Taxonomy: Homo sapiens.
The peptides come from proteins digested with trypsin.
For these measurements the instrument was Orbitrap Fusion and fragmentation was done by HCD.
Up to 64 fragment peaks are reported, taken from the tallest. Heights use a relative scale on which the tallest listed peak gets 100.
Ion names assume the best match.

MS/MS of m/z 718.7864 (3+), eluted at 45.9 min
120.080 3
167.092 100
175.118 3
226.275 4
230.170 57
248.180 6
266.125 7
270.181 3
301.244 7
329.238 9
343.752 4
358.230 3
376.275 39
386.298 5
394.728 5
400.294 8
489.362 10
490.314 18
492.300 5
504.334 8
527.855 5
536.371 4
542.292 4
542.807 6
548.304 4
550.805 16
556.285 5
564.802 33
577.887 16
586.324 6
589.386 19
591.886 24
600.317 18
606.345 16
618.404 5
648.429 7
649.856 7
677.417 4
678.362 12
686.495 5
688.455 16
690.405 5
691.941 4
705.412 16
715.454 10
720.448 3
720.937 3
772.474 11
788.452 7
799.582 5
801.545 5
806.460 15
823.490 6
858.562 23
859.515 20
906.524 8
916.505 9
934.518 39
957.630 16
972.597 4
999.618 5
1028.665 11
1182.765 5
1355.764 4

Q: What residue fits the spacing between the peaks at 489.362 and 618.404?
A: Measured gap 129.042 versus residue mass 129.043: a match to glutamate (E).

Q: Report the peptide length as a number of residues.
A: Length: 14 residues.

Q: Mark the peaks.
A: cleaved tag 230.17 | a1 301.24 | b1 329.24 | b2 2+ 343.75 | y4 2+ 358.23 | y1 376.28 | b3 2+ 400.29 | y2 489.36 | b6 2+ 527.86 | b7 2+ 591.89 | y3 618.40 | b8 2+ 648.43 | b2 686.50 | b9 2+ 691.94 | y4 715.45 | b10 2+ 720.45 | y5 772.47 | b3 799.58 | y6 859.52 | y7 972.60 | b7 1182.77 | y11 1355.76

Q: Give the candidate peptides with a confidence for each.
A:
* (tmt)-VK(tmt)LPTGQISGPEIK(tmt) [99%]

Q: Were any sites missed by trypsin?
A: missed=1; after K2.